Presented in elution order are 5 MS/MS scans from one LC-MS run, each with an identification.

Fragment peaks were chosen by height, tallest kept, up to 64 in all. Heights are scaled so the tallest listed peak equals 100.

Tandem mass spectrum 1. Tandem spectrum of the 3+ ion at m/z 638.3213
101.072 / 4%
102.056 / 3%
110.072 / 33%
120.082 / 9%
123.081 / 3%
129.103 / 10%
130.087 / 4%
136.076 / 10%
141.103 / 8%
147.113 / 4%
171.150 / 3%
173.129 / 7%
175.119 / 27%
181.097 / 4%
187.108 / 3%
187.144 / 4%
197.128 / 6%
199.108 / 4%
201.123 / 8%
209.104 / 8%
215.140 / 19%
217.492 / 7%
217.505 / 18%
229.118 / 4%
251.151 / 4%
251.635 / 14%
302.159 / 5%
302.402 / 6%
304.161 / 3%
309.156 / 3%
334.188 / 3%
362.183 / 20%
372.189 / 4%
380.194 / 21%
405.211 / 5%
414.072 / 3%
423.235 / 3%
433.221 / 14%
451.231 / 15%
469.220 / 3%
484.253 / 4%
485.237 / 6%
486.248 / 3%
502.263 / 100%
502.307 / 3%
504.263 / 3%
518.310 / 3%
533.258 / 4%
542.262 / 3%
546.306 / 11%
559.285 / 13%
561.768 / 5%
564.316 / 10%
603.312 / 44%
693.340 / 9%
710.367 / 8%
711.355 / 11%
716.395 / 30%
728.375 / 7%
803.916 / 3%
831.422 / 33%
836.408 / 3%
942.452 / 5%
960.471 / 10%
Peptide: ELHALM(ox)K(gg)EDLTPTER
Estimated probability: 99%
Lower-ranked matches: n/a
Modified residues: oxidation on M6 and a diglycine remnant of ubiquitin on K7 | Error: +3.2 ppm | Cleavages seen: 12 of 14 | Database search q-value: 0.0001
What each peak is:
101.072 / 4% (?)
102.056 / 3% (a1)
110.072 / 33% (H immonium)
120.082 / 9% (?)
123.081 / 3% (?)
129.103 / 10% (?)
130.087 / 4% (?)
136.076 / 10% (?)
141.103 / 8% (?)
147.113 / 4% (?)
171.150 / 3% (?)
173.129 / 7% (?)
175.119 / 27% (y1)
181.097 / 4% (internal TP-H2O)
187.108 / 3% (?)
187.144 / 4% (?)
197.128 / 6% (?)
199.108 / 4% (internal TP)
201.123 / 8% (internal DL-CO)
209.104 / 8% (internal HA)
215.140 / 19% (a2)
217.492 / 7% (?)
217.505 / 18% (?)
229.118 / 4% (internal DL)
251.151 / 4% (internal LH)
251.635 / 14% (y4++)
302.159 / 5% (y5++)
302.402 / 6% (?)
304.161 / 3% (y2)
309.156 / 3% (?)
334.188 / 3% (?)
362.183 / 20% (b3-H2O)
372.189 / 4% (internal K(gg)E)
380.194 / 21% (b3)
405.211 / 5% (y3)
414.072 / 3% (?)
423.235 / 3% (a4)
433.221 / 14% (b4-H2O)
451.231 / 15% (b4)
469.220 / 3% (?)
484.253 / 4% (y4-H2O)
485.237 / 6% (y4-NH3)
486.248 / 3% (?)
502.263 / 100% (y4)
502.307 / 3% (?)
504.263 / 3% (?)
518.310 / 3% (?)
533.258 / 4% (b8-NH3++)
542.262 / 3% (?)
546.306 / 11% (b5-H2O)
559.285 / 13% (?)
561.768 / 5% (?)
564.316 / 10% (b5)
603.312 / 44% (y5)
693.340 / 9% (b6-H2O)
710.367 / 8% (?)
711.355 / 11% (b6)
716.395 / 30% (y6)
728.375 / 7% (?)
803.916 / 3% (?)
831.422 / 33% (y7)
836.408 / 3% (?)
942.452 / 5% (y8-H2O)
960.471 / 10% (y8)

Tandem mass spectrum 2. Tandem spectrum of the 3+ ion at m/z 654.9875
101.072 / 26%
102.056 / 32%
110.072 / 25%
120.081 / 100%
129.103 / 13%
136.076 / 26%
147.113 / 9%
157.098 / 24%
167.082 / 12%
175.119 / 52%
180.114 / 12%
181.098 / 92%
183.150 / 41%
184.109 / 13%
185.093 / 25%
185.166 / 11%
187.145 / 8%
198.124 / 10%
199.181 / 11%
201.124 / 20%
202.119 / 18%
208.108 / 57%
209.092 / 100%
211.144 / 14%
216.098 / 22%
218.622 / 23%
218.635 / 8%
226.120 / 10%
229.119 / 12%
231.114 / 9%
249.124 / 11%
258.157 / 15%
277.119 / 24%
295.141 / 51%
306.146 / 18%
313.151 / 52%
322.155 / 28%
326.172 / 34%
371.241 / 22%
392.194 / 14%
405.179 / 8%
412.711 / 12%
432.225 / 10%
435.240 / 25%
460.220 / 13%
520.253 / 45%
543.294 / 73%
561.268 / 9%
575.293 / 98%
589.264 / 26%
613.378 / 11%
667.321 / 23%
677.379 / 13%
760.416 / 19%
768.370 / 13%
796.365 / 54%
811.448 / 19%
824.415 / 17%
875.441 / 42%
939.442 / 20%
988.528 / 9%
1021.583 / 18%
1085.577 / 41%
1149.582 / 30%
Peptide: QPPSQFEPLDM(ox)K(gg)LM(ox)R
Estimated probability: 99%
Lower-ranked matches: n/a
Modified residues: oxidation on M11, a diglycine remnant of ubiquitin on K12 and oxidation on M14 | Error: +3.4 ppm | Cleavages seen: 8 of 14 | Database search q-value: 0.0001
What each peak is:
101.072 / 26% (a1)
102.056 / 32% (E immonium)
110.072 / 25% (?)
120.081 / 100% (F immonium)
129.103 / 13% (?)
136.076 / 26% (?)
147.113 / 9% (?)
157.098 / 24% (internal PS-CO)
167.082 / 12% (internal PS-H2O)
175.119 / 52% (y1)
180.114 / 12% (?)
181.098 / 92% (?)
183.150 / 41% (internal PL-CO)
184.109 / 13% (?)
185.093 / 25% (internal PS)
185.166 / 11% (?)
187.145 / 8% (?)
198.124 / 10% (a2)
199.181 / 11% (?)
201.124 / 20% (internal LD-CO)
202.119 / 18% (?)
208.108 / 57% (b2-H2O)
209.092 / 100% (b2-NH3)
211.144 / 14% (internal PL)
216.098 / 22% (internal SQ)
218.622 / 23% (?)
218.635 / 8% (?)
226.120 / 10% (b2)
229.119 / 12% (internal LD)
231.114 / 9% (?)
249.124 / 11% (internal FE-CO)
258.157 / 15% (y2-CH4SO)
277.119 / 24% (internal FE)
295.141 / 51% (internal PSQ-H2O)
306.146 / 18% (b3-NH3)
313.151 / 52% (internal PSQ)
322.155 / 28% (y2)
326.172 / 34% (internal PLD)
371.241 / 22% (y3-CH4SO)
392.194 / 14% (b4-H2O)
405.179 / 8% (internal QFE)
412.711 / 12% (y5++)
432.225 / 10% (?)
435.240 / 25% (y3)
460.220 / 13% (internal PSQF)
520.253 / 45% (b5-H2O)
543.294 / 73% (y8-CH4SO++)
561.268 / 9% (?)
575.293 / 98% (y8++)
589.264 / 26% (internal PSQFE)
613.378 / 11% (y4-CH4SO)
667.321 / 23% (b6-H2O)
677.379 / 13% (y4)
760.416 / 19% (y5-CH4SO)
768.370 / 13% (y11-H2O++)
796.365 / 54% (b7-H2O)
811.448 / 19% (?)
824.415 / 17% (y5)
875.441 / 42% (y6-CH4SO)
939.442 / 20% (y6)
988.528 / 9% (y7-CH4SO)
1021.583 / 18% (?)
1085.577 / 41% (y8-CH4SO)
1149.582 / 30% (y8)

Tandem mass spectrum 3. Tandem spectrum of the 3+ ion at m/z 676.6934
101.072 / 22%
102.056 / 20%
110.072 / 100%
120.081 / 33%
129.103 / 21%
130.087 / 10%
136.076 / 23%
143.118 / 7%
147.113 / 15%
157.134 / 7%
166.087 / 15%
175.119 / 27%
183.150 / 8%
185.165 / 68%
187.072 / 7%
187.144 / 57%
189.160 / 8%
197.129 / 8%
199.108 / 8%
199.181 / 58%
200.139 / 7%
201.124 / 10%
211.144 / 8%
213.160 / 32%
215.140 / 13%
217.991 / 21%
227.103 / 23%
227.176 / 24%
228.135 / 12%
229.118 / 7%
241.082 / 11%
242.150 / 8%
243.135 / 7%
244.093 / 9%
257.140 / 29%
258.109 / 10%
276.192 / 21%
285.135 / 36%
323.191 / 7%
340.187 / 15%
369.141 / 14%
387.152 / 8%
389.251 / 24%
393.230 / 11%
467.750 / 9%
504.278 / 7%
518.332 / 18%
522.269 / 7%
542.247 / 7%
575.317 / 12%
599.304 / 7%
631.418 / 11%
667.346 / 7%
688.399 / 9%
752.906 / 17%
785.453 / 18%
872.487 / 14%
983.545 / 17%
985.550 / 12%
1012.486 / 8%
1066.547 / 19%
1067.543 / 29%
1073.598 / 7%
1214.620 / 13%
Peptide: LLSDPELSATESPLADK(gg)K
Estimated probability: 90%
Lower-ranked matches: n/a
Modified residues: a diglycine remnant of ubiquitin on K17 | Error: +7.9 ppm | Cleavages seen: 8 of 17 | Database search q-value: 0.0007
What each peak is:
101.072 / 22% (?)
102.056 / 20% (E immonium)
110.072 / 100% (?)
120.081 / 33% (?)
129.103 / 21% (y1-H2O)
130.087 / 10% (y1-NH3)
136.076 / 23% (?)
143.118 / 7% (?)
147.113 / 15% (y1)
157.134 / 7% (?)
166.087 / 15% (?)
175.119 / 27% (?)
183.150 / 8% (?)
185.165 / 68% (?)
187.072 / 7% (?)
187.144 / 57% (?)
189.160 / 8% (?)
197.129 / 8% (?)
199.108 / 8% (?)
199.181 / 58% (a2)
200.139 / 7% (?)
201.124 / 10% (?)
211.144 / 8% (?)
213.160 / 32% (?)
215.140 / 13% (?)
217.991 / 21% (?)
227.103 / 23% (?)
227.176 / 24% (b2)
228.135 / 12% (?)
229.118 / 7% (?)
241.082 / 11% (?)
242.150 / 8% (?)
243.135 / 7% (?)
244.093 / 9% (?)
257.140 / 29% (?)
258.109 / 10% (?)
276.192 / 21% (?)
285.135 / 36% (?)
323.191 / 7% (?)
340.187 / 15% (?)
369.141 / 14% (?)
387.152 / 8% (?)
389.251 / 24% (y2)
393.230 / 11% (y6++)
467.750 / 9% (?)
504.278 / 7% (y3)
518.332 / 18% (?)
522.269 / 7% (?)
542.247 / 7% (?)
575.317 / 12% (y4)
599.304 / 7% (?)
631.418 / 11% (?)
667.346 / 7% (?)
688.399 / 9% (y5)
752.906 / 17% (?)
785.453 / 18% (y6)
872.487 / 14% (y7)
983.545 / 17% (?)
985.550 / 12% (?)
1012.486 / 8% (?)
1066.547 / 19% (?)
1067.543 / 29% (?)
1073.598 / 7% (?)
1214.620 / 13% (?)

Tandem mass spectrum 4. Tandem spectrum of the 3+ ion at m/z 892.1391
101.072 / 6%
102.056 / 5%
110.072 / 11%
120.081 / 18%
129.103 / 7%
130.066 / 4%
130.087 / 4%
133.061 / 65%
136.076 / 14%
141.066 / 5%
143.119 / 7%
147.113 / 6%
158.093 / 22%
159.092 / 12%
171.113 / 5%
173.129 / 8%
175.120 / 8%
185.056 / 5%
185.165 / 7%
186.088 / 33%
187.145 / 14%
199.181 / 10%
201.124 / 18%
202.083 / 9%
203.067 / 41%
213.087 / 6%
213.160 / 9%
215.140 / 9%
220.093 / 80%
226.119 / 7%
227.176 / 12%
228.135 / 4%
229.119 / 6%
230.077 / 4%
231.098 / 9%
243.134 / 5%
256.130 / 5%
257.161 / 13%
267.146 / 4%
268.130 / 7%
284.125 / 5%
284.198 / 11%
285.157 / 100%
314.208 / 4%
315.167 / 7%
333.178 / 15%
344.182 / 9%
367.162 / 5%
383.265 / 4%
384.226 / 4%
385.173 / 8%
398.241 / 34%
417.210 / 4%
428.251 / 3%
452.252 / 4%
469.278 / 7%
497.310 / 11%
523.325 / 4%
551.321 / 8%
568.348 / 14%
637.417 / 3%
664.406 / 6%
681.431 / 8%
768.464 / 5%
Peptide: NAVIVALSSK(gg)SWDVETATELLLSN
Estimated probability: 90%
Lower-ranked matches: n/a
Modified residues: a diglycine remnant of ubiquitin on K10 | Error: +3.5 ppm | Cleavages seen: 10 of 23 | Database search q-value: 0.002
What each peak is:
101.072 / 6% (?)
102.056 / 5% (E immonium)
110.072 / 11% (?)
120.081 / 18% (?)
129.103 / 7% (?)
130.066 / 4% (?)
130.087 / 4% (?)
133.061 / 65% (y1)
136.076 / 14% (?)
141.066 / 5% (?)
143.119 / 7% (internal AV-CO)
147.113 / 6% (?)
158.093 / 22% (a2)
159.092 / 12% (W immonium)
171.113 / 5% (internal AV)
173.129 / 8% (internal LS-CO)
175.120 / 8% (?)
185.056 / 5% (?)
185.165 / 7% (internal VI-CO)
186.088 / 33% (b2)
187.145 / 14% (?)
199.181 / 10% (internal LL-CO)
201.124 / 18% (internal LS)
202.083 / 9% (y2-H2O)
203.067 / 41% (y2-NH3)
213.087 / 6% (internal ET-H2O)
213.160 / 9% (internal VI)
215.140 / 9% (internal EL-CO)
220.093 / 80% (y2)
226.119 / 7% (?)
227.176 / 12% (internal LL)
228.135 / 4% (?)
229.119 / 6% (internal VE)
230.077 / 4% (?)
231.098 / 9% (internal ET)
243.134 / 5% (internal EL)
256.130 / 5% (?)
257.161 / 13% (a3)
267.146 / 4% (b3-H2O)
268.130 / 7% (b3-NH3)
284.125 / 5% (?)
284.198 / 11% (internal AVI)
285.157 / 100% (b3)
314.208 / 4% (internal LLS)
315.167 / 7% (y3-H2O)
333.178 / 15% (y3)
344.182 / 9% (internal TEL)
367.162 / 5% (?)
383.265 / 4% (internal AVIV)
384.226 / 4% (?)
385.173 / 8% (?)
398.241 / 34% (b4)
417.210 / 4% (internal SSK(gg))
428.251 / 3% (y4-H2O)
452.252 / 4% (?)
469.278 / 7% (?)
497.310 / 11% (b5)
523.325 / 4% (?)
551.321 / 8% (b6-NH3)
568.348 / 14% (b6)
637.417 / 3% (?)
664.406 / 6% (b7-NH3)
681.431 / 8% (b7)
768.464 / 5% (b8)

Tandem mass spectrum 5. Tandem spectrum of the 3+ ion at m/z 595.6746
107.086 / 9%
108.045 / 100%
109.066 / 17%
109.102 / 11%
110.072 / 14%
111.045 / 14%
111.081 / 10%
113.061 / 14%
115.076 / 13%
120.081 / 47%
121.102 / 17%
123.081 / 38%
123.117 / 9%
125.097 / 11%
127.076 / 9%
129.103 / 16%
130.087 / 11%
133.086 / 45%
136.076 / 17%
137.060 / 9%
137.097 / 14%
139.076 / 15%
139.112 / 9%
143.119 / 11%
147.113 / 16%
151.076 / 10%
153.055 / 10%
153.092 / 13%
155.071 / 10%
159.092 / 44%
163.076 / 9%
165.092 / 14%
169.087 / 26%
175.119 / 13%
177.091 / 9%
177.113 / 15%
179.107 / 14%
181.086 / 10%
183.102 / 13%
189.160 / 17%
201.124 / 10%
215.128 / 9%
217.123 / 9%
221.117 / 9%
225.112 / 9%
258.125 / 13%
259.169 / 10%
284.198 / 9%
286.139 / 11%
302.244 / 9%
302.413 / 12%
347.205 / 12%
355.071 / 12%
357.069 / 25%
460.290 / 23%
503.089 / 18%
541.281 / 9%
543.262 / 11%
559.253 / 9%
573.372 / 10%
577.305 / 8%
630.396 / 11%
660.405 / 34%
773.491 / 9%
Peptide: DGLWAVLAWLSILATR
Estimated probability: 99%
Lower-ranked matches: n/a
Modified residues: none | Error: +1.9 ppm | Cleavages seen: 8 of 15 | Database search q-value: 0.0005
What each peak is:
107.086 / 9% (?)
108.045 / 100% (?)
109.066 / 17% (?)
109.102 / 11% (?)
110.072 / 14% (?)
111.045 / 14% (?)
111.081 / 10% (?)
113.061 / 14% (?)
115.076 / 13% (?)
120.081 / 47% (?)
121.102 / 17% (?)
123.081 / 38% (?)
123.117 / 9% (?)
125.097 / 11% (?)
127.076 / 9% (?)
129.103 / 16% (?)
130.087 / 11% (?)
133.086 / 45% (?)
136.076 / 17% (?)
137.060 / 9% (?)
137.097 / 14% (?)
139.076 / 15% (?)
139.112 / 9% (?)
143.119 / 11% (?)
147.113 / 16% (?)
151.076 / 10% (?)
153.055 / 10% (?)
153.092 / 13% (?)
155.071 / 10% (?)
159.092 / 44% (W immonium)
163.076 / 9% (?)
165.092 / 14% (?)
169.087 / 26% (?)
175.119 / 13% (y1)
177.091 / 9% (?)
177.113 / 15% (?)
179.107 / 14% (?)
181.086 / 10% (?)
183.102 / 13% (?)
189.160 / 17% (?)
201.124 / 10% (?)
215.128 / 9% (?)
217.123 / 9% (?)
221.117 / 9% (?)
225.112 / 9% (?)
258.125 / 13% (?)
259.169 / 10% (?)
284.198 / 9% (?)
286.139 / 11% (b3)
302.244 / 9% (?)
302.413 / 12% (?)
347.205 / 12% (y3)
355.071 / 12% (?)
357.069 / 25% (?)
460.290 / 23% (y4)
503.089 / 18% (?)
541.281 / 9% (?)
543.262 / 11% (b5)
559.253 / 9% (?)
573.372 / 10% (y5)
577.305 / 8% (?)
630.396 / 11% (?)
660.405 / 34% (y6)
773.491 / 9% (y7)

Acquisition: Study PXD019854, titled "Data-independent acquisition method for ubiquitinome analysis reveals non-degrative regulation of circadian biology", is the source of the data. The sample was sourced from Homo sapiens. Sample conditions: strain: U2OS; material: cells; treatment: MG132 (proteasome inhibitor); dose: 10 µM; time: 4 h; medium: DMEM with 10% fetal bovine serum; extract: diGly (K-ε-GG) antibody enrichment; fraction: pool P2. Digest: trypsin. Acquisition details: instrument Q Exactive, fragmentation HCD.